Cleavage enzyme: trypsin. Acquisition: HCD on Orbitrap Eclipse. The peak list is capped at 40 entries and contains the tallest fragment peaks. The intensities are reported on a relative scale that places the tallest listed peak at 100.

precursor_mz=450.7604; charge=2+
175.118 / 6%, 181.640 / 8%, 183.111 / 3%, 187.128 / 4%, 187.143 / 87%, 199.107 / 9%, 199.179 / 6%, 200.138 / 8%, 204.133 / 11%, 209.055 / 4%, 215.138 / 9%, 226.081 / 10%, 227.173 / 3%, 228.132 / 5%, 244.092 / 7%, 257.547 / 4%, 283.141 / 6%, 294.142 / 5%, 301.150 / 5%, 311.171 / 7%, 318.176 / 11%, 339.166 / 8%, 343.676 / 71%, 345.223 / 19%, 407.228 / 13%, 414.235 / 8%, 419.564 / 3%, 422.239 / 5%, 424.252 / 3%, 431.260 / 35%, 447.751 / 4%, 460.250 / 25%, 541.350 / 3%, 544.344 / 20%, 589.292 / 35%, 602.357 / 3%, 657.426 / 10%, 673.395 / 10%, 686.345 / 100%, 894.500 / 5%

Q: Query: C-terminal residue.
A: Lysine (K)

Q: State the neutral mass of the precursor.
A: M = (m/z − 1.00728) × 2 = 899.506 Da.

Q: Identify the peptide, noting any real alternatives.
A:
1. ENLILNGK (0.99)

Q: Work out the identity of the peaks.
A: y2 = 204.133, b2-H2O = 226.081, b2 = 244.092, y3-NH3 = 301.150, y3 = 318.176, b3-H2O = 339.166, y4-NH3 = 414.235, y4 = 431.260, y5 = 544.344, y6 = 657.426

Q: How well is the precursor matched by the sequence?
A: The m/z calculates to 450.7611, so the error is -1.5 ppm.

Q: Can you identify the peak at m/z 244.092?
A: m/z 244.092 is assigned as b2, that is, the first 2 residues (EN), charge 1+.

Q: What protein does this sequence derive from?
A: Coatomer subunit beta' (SEC27, P41811), residues 791 to 798.

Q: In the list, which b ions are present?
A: b2.